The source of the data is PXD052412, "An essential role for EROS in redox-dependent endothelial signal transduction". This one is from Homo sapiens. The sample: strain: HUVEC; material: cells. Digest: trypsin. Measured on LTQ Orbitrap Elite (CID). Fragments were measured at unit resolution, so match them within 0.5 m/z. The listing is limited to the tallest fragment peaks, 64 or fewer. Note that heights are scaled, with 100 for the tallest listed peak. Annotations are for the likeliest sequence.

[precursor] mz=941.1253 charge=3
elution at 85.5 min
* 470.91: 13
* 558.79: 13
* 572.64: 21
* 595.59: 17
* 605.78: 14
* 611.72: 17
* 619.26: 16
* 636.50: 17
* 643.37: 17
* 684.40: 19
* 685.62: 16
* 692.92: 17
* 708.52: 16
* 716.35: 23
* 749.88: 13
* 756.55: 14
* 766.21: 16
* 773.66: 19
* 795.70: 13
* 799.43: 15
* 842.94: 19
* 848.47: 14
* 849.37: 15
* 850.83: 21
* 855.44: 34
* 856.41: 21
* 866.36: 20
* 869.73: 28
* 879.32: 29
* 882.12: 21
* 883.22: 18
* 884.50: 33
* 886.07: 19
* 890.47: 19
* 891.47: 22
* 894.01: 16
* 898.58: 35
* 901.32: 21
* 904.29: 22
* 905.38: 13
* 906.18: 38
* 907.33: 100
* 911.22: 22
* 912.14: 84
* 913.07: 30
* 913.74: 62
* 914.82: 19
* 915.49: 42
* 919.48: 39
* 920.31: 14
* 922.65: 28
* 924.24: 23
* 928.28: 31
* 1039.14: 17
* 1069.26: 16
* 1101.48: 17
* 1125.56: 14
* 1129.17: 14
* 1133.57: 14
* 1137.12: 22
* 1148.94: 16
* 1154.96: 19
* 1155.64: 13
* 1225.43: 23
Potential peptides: no peptide assigned